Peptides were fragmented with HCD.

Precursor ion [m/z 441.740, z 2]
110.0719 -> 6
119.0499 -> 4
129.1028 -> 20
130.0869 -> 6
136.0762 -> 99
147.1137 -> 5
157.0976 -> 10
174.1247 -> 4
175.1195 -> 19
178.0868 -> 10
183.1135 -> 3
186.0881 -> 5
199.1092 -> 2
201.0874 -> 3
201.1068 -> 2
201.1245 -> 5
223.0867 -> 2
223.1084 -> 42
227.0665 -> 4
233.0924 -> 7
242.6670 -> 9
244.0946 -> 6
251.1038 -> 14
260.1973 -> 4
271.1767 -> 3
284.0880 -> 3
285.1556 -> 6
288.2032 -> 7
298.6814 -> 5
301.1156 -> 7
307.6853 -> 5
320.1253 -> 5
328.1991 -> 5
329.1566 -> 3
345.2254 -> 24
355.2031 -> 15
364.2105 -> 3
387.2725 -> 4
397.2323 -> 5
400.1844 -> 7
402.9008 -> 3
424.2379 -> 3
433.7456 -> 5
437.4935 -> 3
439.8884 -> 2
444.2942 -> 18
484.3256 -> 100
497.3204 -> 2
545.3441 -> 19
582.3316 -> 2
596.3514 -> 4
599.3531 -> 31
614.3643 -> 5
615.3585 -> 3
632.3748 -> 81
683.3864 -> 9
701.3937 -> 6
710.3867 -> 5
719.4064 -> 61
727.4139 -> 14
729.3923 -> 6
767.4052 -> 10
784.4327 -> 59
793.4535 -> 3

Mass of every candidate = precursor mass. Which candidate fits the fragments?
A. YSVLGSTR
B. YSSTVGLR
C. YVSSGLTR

Result: B, YSSTVGLR.

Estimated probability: 99%
Peak annotations:
| m/z | ion |
|---|---|
| 129.1028 | VG-28 internal |
| 136.0762 | imm. Y |
| 157.0976 | VG internal |
| 175.1195 | y1 |
| 183.1135 | TV-18 internal |
| 201.1245 | TV internal |
| 223.1084 | a2 |
| 233.0924 | b2-18 |
| 251.1038 | b2 |
| 271.1767 | y2-17 |
| 288.2032 | y2 |
| 307.6853 | y6-18^2+ |
| 320.1253 | b3-18 |
| 328.1991 | y3-17 |
| 345.2254 | y3 |
| 444.2942 | y4 |
| 545.3441 | y5 |
| 614.3643 | y6-18 |
| 632.3748 | y6 |
| 701.3937 | y7-18 |
| 719.4064 | y7 |